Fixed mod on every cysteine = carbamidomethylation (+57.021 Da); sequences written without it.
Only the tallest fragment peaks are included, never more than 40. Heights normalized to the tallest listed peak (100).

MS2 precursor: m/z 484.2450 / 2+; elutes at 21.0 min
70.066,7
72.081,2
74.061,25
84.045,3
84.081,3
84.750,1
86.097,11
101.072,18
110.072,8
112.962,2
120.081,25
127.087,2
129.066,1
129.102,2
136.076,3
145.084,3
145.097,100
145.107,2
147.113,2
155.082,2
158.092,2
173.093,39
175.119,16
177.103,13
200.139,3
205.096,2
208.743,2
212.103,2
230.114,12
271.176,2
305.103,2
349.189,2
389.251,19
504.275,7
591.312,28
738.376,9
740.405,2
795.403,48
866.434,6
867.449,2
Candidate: TAGFSDTIR (very high)
Modified residues: none
Mass error: -1.7 ppm
Cleavages seen: 7 of 8
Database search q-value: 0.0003
From protein: Nitronate monooxygenase domain-containing protein (SMACR_01661, A0A8S9A171)
Location: 246-254
Species: Sordaria macrospora
Measured neutral mass: 966.475 Da
Marked peaks: 175.119 y1 +R, 389.251 y3 +TI, 504.275 y4 +D, 591.312 y5 +S, 738.376 y6 +F, 795.403 y7 +G, 866.434 y8 +A, 173.093 b2 +TA, 230.114 b3 +G, 158.092 y1-NH3, 271.176 y2-NH3, 155.082 b2-H2O, 212.103 b3-H2O, 74.061 a1, 145.097 a2, 101.072 int. AG-CO, 129.066 int. AG, 177.103 int. GF-CO, 205.096 int. GF, 86.097 immonium L/I, 120.081 immonium F

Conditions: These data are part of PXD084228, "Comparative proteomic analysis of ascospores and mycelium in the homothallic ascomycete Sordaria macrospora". This one is from Sordaria macrospora. Conditions of this sample: genotype: wild type; medium: SWG medium. Digestion of the proteins employed trypsin. The fragmentation method was HCD, and the measurements were made on Q Exactive HF.